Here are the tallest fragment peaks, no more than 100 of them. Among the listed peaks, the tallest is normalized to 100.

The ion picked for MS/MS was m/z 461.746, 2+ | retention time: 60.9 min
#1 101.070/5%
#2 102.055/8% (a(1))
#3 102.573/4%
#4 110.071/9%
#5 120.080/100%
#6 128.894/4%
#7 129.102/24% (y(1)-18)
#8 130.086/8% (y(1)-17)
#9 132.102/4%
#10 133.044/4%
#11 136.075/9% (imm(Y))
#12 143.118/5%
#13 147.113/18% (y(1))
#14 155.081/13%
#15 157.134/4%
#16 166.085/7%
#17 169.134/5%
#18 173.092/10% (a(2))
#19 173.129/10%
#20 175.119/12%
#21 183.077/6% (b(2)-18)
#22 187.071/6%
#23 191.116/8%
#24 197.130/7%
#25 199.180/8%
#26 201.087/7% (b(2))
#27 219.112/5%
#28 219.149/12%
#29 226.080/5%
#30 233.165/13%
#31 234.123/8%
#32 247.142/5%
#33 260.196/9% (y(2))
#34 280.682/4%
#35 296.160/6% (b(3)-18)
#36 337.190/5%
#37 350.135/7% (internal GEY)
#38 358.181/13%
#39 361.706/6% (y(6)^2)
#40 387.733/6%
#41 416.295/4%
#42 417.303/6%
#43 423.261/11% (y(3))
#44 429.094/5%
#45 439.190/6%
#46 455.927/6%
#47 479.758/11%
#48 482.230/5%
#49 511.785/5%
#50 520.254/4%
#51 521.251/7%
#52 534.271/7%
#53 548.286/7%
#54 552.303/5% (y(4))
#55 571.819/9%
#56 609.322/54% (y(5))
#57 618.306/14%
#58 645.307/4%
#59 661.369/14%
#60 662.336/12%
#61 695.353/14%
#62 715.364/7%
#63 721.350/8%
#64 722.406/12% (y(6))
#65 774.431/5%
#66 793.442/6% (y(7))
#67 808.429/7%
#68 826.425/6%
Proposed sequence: EALGEYLK - 99%
Modifications: none
Formula: C42H67N9O14
Backbone bonds with an ion: 7 of 7
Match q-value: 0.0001
Observed mass: 921.477 Da

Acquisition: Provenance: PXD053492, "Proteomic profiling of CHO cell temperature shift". Sample from Cricetulus griseus. Sample details: strain: CHO-K1 (monoclonal antibody producing); material: cells; medium: SFM-II; treatment: temperature shift to 31 °C. The enzyme used for digestion was trypsin. Precursors were fragmented using HCD; instrument: Orbitrap Eclipse.